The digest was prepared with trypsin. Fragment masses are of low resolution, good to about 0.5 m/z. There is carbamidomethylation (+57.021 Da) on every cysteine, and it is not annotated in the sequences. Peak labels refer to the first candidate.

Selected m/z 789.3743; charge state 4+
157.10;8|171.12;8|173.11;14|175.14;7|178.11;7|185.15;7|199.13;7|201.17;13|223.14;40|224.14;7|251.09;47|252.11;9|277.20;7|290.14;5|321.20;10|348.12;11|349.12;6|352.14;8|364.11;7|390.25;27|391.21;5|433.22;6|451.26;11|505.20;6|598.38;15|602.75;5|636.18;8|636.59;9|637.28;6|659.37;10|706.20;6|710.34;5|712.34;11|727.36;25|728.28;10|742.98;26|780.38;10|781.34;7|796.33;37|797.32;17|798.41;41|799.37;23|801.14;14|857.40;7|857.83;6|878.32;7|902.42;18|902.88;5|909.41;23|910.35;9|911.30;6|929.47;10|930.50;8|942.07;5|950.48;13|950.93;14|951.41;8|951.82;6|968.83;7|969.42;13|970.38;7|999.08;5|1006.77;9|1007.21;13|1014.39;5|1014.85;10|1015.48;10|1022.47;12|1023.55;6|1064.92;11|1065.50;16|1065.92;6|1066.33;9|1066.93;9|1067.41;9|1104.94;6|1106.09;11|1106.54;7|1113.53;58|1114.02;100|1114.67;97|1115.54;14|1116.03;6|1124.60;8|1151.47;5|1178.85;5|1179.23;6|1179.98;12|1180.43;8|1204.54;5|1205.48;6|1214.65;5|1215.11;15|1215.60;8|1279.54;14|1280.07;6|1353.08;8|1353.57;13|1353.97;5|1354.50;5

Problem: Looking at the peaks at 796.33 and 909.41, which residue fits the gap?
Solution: Here the gap is 113.08, a match for leucine or isoleucine (L/I) with its residue mass of 113.08.

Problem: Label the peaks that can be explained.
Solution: y1-H2O at 157.10; y1 at 175.14; a2 at 223.14; b2 at 251.09; b3 at 352.14; y3 at 390.25; y3 isotope at 391.21; b4-H2O at 433.22; b4 at 451.26; y4 at 505.20; b5 at 598.38; b6 at 727.36; b6 isotope at 728.28; y18 3+ at 742.98; b7-H2O at 780.38; y6 at 796.33; y6 isotope at 797.32; b7 at 798.41; y22 3+ at 902.42; y7 at 909.41; y7 isotope at 910.35; b8 at 929.47; y15 2+ at 950.48; y25 3+ at 1006.77; y16 2+ at 1014.85; y8 at 1022.47; y8 isotope at 1023.55; y17 2+ at 1064.92; b18 2+ at 1066.93; y18 2+ at 1113.53; b19-H2O 2+ at 1114.67; y9 at 1151.47; y19 2+ at 1179.23; b20 2+ at 1179.98; y20 2+ at 1214.65; y21 2+ at 1279.54

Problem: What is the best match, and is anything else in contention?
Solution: {"HLTVFEAMPTKADRDQYELLCMDNTR": "99%"}

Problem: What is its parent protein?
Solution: Inhibitor of carbonic anhydrase (Inhca, Q9DBD0), residues 226 to 251.

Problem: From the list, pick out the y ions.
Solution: y1, y3, y4, y6, y7, y8, y9, y15, y16, y17, y18, y19, y20, y21, y22 and y25.

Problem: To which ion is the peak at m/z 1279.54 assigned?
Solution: For m/z 1279.54, the assignment is y21 2+: the last 21 residues (EAMPTKADRDQYELLCMDNTR), charge 2+.